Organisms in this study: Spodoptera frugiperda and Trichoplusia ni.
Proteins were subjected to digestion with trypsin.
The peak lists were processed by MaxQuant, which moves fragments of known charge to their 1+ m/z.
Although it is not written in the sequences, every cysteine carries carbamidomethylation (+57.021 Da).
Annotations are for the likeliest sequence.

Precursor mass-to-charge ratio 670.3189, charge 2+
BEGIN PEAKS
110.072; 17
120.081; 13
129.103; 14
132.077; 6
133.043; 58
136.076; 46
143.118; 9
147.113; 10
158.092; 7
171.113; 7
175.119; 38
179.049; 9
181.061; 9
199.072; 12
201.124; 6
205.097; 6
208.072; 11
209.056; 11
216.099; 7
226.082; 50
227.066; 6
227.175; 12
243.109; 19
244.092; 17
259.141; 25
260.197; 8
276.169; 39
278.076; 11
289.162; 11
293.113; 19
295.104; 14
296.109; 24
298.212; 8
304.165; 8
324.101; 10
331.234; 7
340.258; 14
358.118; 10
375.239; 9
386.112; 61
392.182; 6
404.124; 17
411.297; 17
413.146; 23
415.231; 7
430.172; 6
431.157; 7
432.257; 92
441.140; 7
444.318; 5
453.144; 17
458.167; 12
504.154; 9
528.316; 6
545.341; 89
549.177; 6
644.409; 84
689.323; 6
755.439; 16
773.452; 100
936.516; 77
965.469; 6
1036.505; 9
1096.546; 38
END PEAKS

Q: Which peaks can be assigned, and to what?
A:
| m/z | ion |
|---|---|
| 133.043 | immonium C(cam) |
| 136.076 | immonium Y |
| 143.118 | int. LG-CO |
| 158.092 | y1-NH3 |
| 171.113 | int. LG |
| 175.119 | y1 |
| 201.124 | int. VT |
| 216.099 | a2 |
| 226.082 | b2-H2O |
| 227.066 | b2-NH3 |
| 244.092 | b2 |
| 259.141 | y2-NH3 |
| 276.169 | y2 |
| 293.113 | int. YE |
| 296.109 | int. CY-CO |
| 324.101 | int. CY |
| 375.239 | y3 |
| 386.112 | b3-H2O |
| 392.182 | int. YEV |
| 404.124 | b3 |
| 415.231 | y4-NH3 |
| 432.257 | y4 |
| 453.144 | int. CYE |
| 528.316 | y5-NH3 |
| 545.341 | y5 |
| 549.177 | b4-H2O |
| 644.409 | y6 |
| 755.439 | y7-H2O |
| 773.452 | y7 |
| 936.516 | y8 |
| 1096.546 | y9 |

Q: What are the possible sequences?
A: ENCYEVLGVTR
How sure: very strong

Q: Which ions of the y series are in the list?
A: y1, y2, y3, y4, y5, y6, y7, y8 and y9.

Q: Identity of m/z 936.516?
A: Ion: y8. m/z: 936.516. Corresponds to the last 8 residues (YEVLGVTR), charge 1+.